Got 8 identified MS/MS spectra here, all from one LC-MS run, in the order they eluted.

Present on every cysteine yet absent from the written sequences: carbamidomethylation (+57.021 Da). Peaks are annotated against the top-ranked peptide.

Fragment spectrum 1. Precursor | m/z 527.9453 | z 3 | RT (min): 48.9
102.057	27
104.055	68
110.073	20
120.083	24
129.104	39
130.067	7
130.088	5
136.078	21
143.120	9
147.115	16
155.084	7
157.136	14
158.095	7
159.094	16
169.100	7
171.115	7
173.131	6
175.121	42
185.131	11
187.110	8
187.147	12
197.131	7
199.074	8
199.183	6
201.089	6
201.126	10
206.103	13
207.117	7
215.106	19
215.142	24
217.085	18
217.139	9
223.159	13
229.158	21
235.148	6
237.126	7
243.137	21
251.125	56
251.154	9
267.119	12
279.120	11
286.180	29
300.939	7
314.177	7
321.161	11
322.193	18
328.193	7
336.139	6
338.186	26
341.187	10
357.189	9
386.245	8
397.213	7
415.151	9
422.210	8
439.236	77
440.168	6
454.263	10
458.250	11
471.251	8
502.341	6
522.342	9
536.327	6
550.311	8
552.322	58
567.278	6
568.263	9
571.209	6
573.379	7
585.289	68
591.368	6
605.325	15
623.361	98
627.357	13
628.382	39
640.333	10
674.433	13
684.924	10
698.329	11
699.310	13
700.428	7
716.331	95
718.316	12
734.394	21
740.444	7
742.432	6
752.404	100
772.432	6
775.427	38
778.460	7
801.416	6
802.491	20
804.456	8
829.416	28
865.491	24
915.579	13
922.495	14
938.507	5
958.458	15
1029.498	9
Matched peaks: [(175.121, "y1"), (338.186, "y2"), (439.236, "y3"), (552.322, "y4"), (623.361, "y5"), (752.404, "y6"), (865.491, "y7"), (357.189, "b4"), (585.289, "b6"), (716.331, "b7"), (829.416, "b8"), (958.458, "b9"), (1029.498, "b10"), (158.095, "y1-NH3"), (321.161, "y2-NH3"), (422.210, "y3-NH3"), (734.394, "y6-H2O"), (169.100, "b2-NH3"), (567.278, "b6-H2O"), (568.263, "b6-NH3"), (699.310, "b7-NH3"), (801.416, "a8"), (155.084, "internal GP"), (157.136, "internal AL-CO"), (185.131, "internal AL"), (187.147, "internal LT-CO"), (197.131, "internal LT-H2O"), (201.089, "internal EA"), (215.142, "internal LT"), (243.137, "internal IE"), (286.180, "internal ALT"), (314.177, "internal IEA"), (102.057, "immonium E"), (104.055, "immonium M"), (136.078, "immonium Y")]
Shortlist:
* KGNGPMMIEALTYR via the M+1 peak, 0.99

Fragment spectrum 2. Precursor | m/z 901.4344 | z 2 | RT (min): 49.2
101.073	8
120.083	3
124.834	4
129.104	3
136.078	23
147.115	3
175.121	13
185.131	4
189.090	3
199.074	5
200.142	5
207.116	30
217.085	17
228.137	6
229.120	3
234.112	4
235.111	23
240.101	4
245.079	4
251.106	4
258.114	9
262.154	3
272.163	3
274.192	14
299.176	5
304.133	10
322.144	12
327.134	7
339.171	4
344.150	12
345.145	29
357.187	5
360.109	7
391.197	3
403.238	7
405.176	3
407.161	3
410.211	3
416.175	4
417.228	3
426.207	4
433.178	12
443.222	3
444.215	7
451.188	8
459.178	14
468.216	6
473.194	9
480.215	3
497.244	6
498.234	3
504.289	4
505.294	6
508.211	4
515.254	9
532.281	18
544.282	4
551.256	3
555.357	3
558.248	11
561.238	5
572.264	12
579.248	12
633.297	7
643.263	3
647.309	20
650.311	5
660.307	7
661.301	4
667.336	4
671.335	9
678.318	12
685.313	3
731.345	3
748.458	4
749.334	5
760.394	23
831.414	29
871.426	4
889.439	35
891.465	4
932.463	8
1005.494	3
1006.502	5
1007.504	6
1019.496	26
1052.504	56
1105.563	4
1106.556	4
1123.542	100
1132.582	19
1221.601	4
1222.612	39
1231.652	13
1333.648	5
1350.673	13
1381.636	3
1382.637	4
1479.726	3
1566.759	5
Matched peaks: [(175.121, "y1"), (274.192, "y2"), (403.238, "y3"), (532.281, "y4"), (647.309, "y5"), (760.394, "y6"), (889.439, "y7"), (1052.504, "y8"), (1123.542, "y9"), (1222.612, "y10"), (1350.673, "y11"), (1479.726, "y12"), (1566.759, "y13"), (235.111, "b2"), (322.144, "b3"), (451.188, "b4"), (579.248, "b5"), (678.318, "b6"), (515.254, "y4-NH3"), (871.426, "y7-H2O"), (1333.648, "y11-NH3"), (304.133, "b3-H2O"), (433.178, "b4-H2O"), (561.238, "b5-H2O"), (660.307, "b6-H2O"), (731.345, "b7-H2O"), (207.116, "a2"), (551.256, "a5"), (189.090, "internal SE-CO"), (199.074, "internal SE-H2O"), (200.142, "internal QV-CO"), (217.085, "internal SE"), (228.137, "internal QV"), (229.120, "internal ID"), (240.101, "internal EQ-H2O"), (245.079, "internal DE"), (251.106, "internal YS"), (258.114, "internal EQ"), (299.176, "internal QVA"), (327.134, "internal SEQ-H2O"), (345.145, "internal SEQ"), (444.215, "internal SEQV"), (473.194, "internal DEEV"), (508.211, "internal YSEQ"), (101.073, "immonium Q"), (136.078, "immonium Y")]
Shortlist:
* AYSEQVAYEIDEEVR via the M+1 peak, 0.99
Taxon: Carnobacterium divergens

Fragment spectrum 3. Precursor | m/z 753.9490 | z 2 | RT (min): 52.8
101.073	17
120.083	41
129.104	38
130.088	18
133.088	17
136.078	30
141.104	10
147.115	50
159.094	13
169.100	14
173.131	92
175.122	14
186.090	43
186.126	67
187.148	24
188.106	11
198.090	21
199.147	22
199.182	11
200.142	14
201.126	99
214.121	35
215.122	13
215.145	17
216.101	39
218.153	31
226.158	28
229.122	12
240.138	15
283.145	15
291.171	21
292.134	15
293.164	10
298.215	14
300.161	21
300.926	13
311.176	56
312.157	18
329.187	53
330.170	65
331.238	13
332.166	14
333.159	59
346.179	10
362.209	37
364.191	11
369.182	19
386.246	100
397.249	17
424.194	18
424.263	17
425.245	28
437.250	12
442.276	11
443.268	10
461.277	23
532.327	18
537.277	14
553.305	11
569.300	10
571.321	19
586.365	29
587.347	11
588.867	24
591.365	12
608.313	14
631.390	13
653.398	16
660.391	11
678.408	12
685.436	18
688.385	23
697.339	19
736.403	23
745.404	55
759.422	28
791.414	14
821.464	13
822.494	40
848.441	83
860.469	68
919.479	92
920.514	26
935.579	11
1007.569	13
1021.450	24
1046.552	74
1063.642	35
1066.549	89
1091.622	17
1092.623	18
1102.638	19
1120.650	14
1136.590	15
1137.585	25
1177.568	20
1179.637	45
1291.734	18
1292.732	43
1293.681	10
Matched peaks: [(147.115, "y1"), (218.153, "y2"), (386.246, "y4"), (586.365, "y6"), (685.436, "y7"), (822.494, "y8"), (935.579, "y9"), (1063.642, "y11"), (532.327, "y11 2+"), (588.867, "y12 2+"), (201.126, "b2"), (330.170, "b3"), (571.321, "b6"), (821.464, "b8"), (1007.569, "b10"), (1120.650, "b11"), (129.104, "y1-H2O"), (130.088, "y1-NH3"), (200.142, "y2-H2O"), (312.157, "b3-H2O"), (425.245, "b4-H2O"), (553.305, "b6-H2O"), (1102.638, "b11-H2O"), (173.131, "a2"), (240.138, "internal PAA"), (300.161, "internal EIG"), (397.249, "internal VSIP")]
Shortlist:
* SLEIGALHVSIPAAK via the M+1 peak, 0.99
Taxon: Carnobacterium divergens

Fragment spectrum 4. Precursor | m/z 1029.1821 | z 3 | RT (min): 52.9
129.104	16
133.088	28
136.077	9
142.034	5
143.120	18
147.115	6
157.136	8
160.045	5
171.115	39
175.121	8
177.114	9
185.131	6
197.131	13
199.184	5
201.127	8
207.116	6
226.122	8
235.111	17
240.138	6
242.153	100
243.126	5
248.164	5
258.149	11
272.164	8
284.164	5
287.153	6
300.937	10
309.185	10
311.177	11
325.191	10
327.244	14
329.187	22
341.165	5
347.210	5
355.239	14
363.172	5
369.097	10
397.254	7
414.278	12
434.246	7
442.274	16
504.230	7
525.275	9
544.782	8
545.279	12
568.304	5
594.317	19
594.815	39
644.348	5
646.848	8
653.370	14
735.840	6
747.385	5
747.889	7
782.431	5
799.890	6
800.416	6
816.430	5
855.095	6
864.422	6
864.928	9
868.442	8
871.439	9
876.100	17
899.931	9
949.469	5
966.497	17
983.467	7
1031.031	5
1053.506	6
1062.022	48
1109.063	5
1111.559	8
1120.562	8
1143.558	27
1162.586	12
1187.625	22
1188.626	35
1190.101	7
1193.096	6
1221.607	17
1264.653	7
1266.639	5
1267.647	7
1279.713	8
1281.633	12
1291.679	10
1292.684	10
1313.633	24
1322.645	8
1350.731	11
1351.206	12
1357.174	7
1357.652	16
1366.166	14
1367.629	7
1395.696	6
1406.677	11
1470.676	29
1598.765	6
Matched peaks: [(175.121, "y1"), (347.210, "y3"), (868.442, "y7"), (983.467, "y8"), (1470.676, "y13"), (735.840, "y13 2+"), (1598.765, "y14"), (799.890, "y14 2+"), (864.422, "y15 2+"), (899.931, "y16 2+"), (949.469, "y17 2+"), (1062.022, "y19 2+"), (1143.558, "y20 2+"), (1193.096, "y21 2+"), (1221.607, "y22 2+"), (1322.645, "y23 2+"), (1366.166, "y24 2+"), (171.115, "b2"), (242.153, "b3"), (355.239, "b4"), (442.274, "b5"), (644.348, "b6"), (1188.626, "b11"), (1313.633, "b24 2+"), (1406.677, "y13-CH4SO"), (1053.506, "y19-NH3 2+"), (1111.559, "y20-CH4SO 2+"), (1357.174, "y24-H2O 2+"), (1357.652, "y24-NH3 2+"), (782.431, "b8-H2O"), (143.120, "a2"), (327.244, "a4"), (414.278, "a5"), (157.136, "internal LA-CO"), (185.131, "internal LA"), (201.127, "internal LS"), (226.122, "internal PQ"), (240.138, "internal EK-H2O"), (258.149, "internal EK"), (272.164, "internal ALS"), (311.177, "internal AEK-H2O"), (325.191, "internal PQV"), (329.187, "internal AEK"), (525.275, "internal PQVAE"), (653.370, "internal PQVAEK"), (136.077, "immonium Y"), (864.928, "y15 2+ 13C")]
Shortlist:
* GLALSW[Oxidation]GVYPQVAEKPSSTDDM[Oxidation]FNLATR, 0.90
Mass error: +12.4 ppm
Taxon: Carnobacterium divergens

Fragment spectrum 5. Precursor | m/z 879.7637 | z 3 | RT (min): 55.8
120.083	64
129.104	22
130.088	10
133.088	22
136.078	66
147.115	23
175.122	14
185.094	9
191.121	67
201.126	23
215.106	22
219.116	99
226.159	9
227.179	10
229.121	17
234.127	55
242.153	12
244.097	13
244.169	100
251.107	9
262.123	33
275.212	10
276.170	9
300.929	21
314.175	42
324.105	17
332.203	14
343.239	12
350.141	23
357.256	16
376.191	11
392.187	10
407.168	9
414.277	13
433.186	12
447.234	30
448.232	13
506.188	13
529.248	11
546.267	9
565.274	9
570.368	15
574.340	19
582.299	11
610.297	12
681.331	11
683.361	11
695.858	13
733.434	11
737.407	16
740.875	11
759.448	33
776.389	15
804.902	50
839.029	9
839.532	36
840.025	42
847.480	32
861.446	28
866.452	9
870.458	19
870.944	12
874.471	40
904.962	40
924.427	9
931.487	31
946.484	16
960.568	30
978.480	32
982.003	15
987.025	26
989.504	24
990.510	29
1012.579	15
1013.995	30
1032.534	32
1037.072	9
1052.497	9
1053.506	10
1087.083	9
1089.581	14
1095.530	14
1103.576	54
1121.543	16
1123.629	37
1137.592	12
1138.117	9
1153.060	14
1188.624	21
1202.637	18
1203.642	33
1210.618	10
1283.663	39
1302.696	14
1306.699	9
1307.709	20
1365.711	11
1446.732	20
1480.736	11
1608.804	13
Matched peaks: [(175.122, "y1"), (276.170, "y2"), (574.340, "y5"), (737.407, "y6"), (874.471, "y7"), (931.487, "y8"), (1032.534, "y9"), (1103.576, "y10"), (1202.637, "y11"), (1365.711, "y12"), (683.361, "y12 2+"), (1480.736, "y13"), (740.875, "y13 2+"), (776.389, "y14 2+"), (1608.804, "y15"), (804.902, "y15 2+"), (861.446, "y16 2+"), (904.962, "y17 2+"), (978.480, "y18 2+"), (1013.995, "y19 2+"), (1095.530, "y20 2+"), (1153.060, "y21 2+"), (219.116, "b2"), (332.203, "b3"), (447.234, "b4"), (610.297, "b5"), (681.331, "b6"), (946.484, "y18-CH4SO 2+"), (982.003, "y19-CH4SO 2+"), (191.121, "a2"), (582.299, "a5"), (242.153, "internal LGA"), (244.097, "internal GAD"), (350.141, "internal DYA"), (376.191, "internal FLD"), (392.187, "internal LDY"), (120.083, "immonium F"), (136.078, "immonium Y"), (1203.642, "y11 13C")]
Shortlist:
* AFLDYAM[Oxidation]SLGADYVATGHYAQVTR via the M+1 peak, 0.99
Taxon: Carnobacterium divergens

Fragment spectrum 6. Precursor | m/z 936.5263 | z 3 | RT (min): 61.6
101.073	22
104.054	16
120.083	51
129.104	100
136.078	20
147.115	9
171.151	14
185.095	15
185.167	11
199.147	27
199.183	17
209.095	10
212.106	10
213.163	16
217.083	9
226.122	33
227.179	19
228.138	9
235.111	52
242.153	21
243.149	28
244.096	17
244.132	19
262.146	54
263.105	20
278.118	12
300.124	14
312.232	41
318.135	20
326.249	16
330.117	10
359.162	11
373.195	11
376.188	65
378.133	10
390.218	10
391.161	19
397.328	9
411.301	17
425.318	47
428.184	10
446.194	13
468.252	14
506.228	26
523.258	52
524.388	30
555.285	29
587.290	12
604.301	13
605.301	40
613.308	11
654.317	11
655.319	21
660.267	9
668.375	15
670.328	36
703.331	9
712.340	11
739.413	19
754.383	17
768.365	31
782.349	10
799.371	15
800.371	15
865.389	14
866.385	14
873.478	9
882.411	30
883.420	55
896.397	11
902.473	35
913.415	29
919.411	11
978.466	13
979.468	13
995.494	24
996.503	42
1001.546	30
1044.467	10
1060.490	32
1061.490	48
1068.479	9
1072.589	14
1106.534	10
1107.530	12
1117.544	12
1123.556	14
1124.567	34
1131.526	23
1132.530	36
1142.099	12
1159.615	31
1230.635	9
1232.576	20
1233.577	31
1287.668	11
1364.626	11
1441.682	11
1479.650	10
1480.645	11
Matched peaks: [(147.115, "y1"), (468.252, "y4"), (555.285, "y5"), (668.375, "y6"), (739.413, "y7"), (902.473, "y8"), (1001.546, "y9"), (1072.589, "y10"), (1159.615, "y11"), (1287.668, "y12"), (1142.099, "y21 2+"), (199.147, "b2"), (312.232, "b3"), (425.318, "b4"), (524.388, "b5"), (129.104, "y1-H2O"), (171.151, "a2"), (101.073, "immonium Q"), (136.078, "immonium Y")]
Shortlist:
* VVILVPDKANEVELQSAVYALSGYTK via the M+1 peak, 0.90
Taxon: Carnobacterium divergens

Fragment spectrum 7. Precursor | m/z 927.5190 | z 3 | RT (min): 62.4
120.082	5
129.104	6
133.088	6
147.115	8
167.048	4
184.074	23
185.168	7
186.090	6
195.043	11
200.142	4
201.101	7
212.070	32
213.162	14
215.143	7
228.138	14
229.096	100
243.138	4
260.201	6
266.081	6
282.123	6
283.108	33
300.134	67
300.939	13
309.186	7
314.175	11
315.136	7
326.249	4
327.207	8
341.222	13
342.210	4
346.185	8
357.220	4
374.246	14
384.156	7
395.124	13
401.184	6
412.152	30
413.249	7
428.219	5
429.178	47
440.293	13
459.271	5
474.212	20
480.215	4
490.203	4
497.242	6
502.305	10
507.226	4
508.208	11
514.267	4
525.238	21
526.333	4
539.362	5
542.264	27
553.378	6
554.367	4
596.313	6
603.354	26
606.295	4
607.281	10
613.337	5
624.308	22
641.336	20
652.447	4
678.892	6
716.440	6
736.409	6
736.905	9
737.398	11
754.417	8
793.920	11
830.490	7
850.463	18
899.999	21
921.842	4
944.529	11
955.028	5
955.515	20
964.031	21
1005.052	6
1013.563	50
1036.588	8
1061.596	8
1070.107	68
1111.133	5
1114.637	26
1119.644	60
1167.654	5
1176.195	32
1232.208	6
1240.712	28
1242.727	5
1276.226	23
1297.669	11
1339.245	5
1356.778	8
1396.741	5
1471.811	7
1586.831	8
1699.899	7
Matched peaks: [(147.115, "y1"), (260.201, "y2"), (374.246, "y3"), (502.305, "y4"), (603.354, "y5"), (716.440, "y6"), (830.490, "y7"), (944.529, "y8"), (1114.637, "y10"), (1242.727, "y11"), (1356.778, "y12"), (678.892, "y12 2+"), (1471.811, "y13"), (736.409, "y13 2+"), (1586.831, "y14"), (793.920, "y14 2+"), (850.463, "y15 2+"), (899.999, "y16 2+"), (964.031, "y17 2+"), (1013.563, "y18 2+"), (1070.107, "y19 2+"), (1119.644, "y20 2+"), (1176.195, "y21 2+"), (1240.712, "y22 2+"), (1276.226, "y23 2+"), (229.096, "b2"), (300.134, "b3"), (429.178, "b4"), (542.264, "b5"), (641.336, "b6"), (754.417, "b7"), (129.104, "y1-H2O"), (357.220, "y3-NH3"), (955.028, "y17-H2O 2+"), (955.515, "y17-NH3 2+"), (1005.052, "y18-NH3 2+"), (1061.596, "y19-NH3 2+"), (1111.133, "y20-NH3 2+"), (212.070, "b2-NH3"), (282.123, "b3-H2O"), (283.108, "b3-NH3"), (412.152, "b4-NH3"), (525.238, "b5-NH3"), (624.308, "b6-NH3"), (737.398, "b7-NH3"), (201.101, "a2"), (401.184, "a4"), (514.267, "a5"), (613.337, "a6"), (185.168, "internal LV-CO"), (186.090, "internal NA"), (200.142, "internal VQ-CO"), (213.162, "internal LV"), (215.143, "internal IT"), (228.138, "internal VQ"), (243.138, "internal EL"), (314.175, "internal AEL"), (315.136, "internal NAE"), (326.249, "internal LVI"), (327.207, "internal VQV"), (341.222, "internal IVQ"), (413.249, "internal AELV"), (428.219, "internal NAEL"), (440.293, "internal VIVQ"), (736.905, "y13 2+ 13C")]
Shortlist:
* NNAELVIVQVLDDNKGLNNITQNLK via the M+1 peak, 0.99

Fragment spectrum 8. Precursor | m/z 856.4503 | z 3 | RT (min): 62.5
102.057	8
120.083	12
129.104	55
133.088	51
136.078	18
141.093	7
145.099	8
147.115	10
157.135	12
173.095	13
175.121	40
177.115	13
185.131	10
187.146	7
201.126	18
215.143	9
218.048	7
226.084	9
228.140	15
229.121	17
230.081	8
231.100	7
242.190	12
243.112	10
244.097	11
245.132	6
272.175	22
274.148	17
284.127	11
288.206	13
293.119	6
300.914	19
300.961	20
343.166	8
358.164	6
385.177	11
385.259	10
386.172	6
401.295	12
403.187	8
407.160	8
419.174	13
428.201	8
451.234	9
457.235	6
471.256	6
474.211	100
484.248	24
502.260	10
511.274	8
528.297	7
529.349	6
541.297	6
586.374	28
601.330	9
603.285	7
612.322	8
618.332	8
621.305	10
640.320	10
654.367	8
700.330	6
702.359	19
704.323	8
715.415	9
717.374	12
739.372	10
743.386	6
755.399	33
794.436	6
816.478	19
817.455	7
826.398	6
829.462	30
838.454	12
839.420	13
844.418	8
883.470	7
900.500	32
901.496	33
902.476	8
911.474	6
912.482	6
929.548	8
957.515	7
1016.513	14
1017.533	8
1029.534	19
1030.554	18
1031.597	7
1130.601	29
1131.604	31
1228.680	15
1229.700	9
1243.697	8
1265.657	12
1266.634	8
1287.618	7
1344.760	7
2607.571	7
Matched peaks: [(175.121, "y1"), (288.206, "y2"), (401.295, "y3"), (529.349, "y4"), (586.374, "y5"), (715.415, "y6"), (829.462, "y7"), (900.500, "y8"), (1029.534, "y9"), (1130.601, "y10"), (1243.697, "y11"), (173.095, "b2"), (403.187, "b4"), (502.260, "b5"), (601.330, "b6"), (844.418, "b8"), (883.470, "y8-NH3"), (284.127, "b3-H2O"), (385.177, "b4-H2O"), (484.248, "b5-H2O"), (826.398, "b8-H2O"), (145.099, "a2"), (274.148, "a3"), (343.166, "internal VNE"), (407.160, "internal NEY"), (102.057, "immonium E"), (136.078, "immonium Y"), (901.496, "y8 13C"), (1131.604, "y10 13C")]
Shortlist:
* ATETVVNEYLTTLTEANEGQLIR via the M+2 peak, 0.98
Taxon: Carnobacterium divergens

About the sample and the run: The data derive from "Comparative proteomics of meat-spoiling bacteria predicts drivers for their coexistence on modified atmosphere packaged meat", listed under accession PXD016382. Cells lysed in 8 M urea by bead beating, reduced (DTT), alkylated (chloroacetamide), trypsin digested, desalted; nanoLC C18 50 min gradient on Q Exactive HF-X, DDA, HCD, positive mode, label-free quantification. Experimental condition: material: bacterial cells; medium: meat simulation medium; time: exponential growth phase. Cleavage enzyme: trypsin. Recorded with HCD fragmentation (instrument: Q Exactive HF-X).